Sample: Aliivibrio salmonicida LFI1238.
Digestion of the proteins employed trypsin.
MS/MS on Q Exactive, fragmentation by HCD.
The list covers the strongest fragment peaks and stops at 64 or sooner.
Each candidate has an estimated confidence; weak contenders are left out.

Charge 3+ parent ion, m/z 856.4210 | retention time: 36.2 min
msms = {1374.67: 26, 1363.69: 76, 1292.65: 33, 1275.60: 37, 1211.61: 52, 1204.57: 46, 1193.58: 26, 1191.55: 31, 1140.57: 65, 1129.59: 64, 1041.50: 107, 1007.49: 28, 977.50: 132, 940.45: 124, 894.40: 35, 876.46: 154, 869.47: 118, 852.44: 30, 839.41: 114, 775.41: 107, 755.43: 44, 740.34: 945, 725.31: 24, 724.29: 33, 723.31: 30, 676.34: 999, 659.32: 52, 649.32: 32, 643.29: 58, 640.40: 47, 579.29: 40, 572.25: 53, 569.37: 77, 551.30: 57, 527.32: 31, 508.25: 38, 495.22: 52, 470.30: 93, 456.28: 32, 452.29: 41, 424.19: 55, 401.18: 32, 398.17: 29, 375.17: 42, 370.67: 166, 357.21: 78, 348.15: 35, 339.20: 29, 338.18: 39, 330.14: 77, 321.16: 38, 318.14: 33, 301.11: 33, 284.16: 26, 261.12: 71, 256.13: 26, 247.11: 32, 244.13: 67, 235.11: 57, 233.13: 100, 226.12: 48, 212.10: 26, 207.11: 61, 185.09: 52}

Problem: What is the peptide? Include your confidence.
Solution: IDKIVADNPYYAYTTVPASM[Oxidation]YR
How sure: confident

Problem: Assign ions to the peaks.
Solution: 676.34 y6-CH4SO, 740.34 y6, 370.67 y6++, 876.46 y8-CH4SO, 977.50 y9-CH4SO, 940.45 y8, 869.47 b8, 839.41 y7, 1041.50 y9, 775.41 y7-CH4SO, 233.13 internal-PY-CO, 470.30 b4, 357.21 b3, 569.37 b5, 1363.69 b12, 261.12 internal-PY, 244.13 internal-DK, 1140.57 y10-CH4SO, 1129.59 b10, 207.11 internal-YA-CO, 643.29 y5, 235.11 internal-YA, 424.19 internal-PYY, 572.25 y4, 1211.61 y11-CH4SO, 495.22 internal-PYYA, 640.40 b6, 1204.57 y10, 755.43 b7, 375.17 internal-NPY, 452.29 b4-H2O, 579.29 y5-CH4SO, 338.18 y2, 508.25 y4-CH4SO, 321.16 y2-NH3, 1275.60 y11, 1292.65 b11, 301.11 internal-ADN, 456.28 internal-DKIV, 723.31 y6-NH3, 852.44 b8-NH3, 339.20 b3-H2O, 398.17 internal-YYA, 1374.67 y12-CH4SO, 212.10 internal-NP, 256.13 internal-PAS

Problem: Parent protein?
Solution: Exported protein (VSAL_I0356, B6EL36), residues 224 to 245.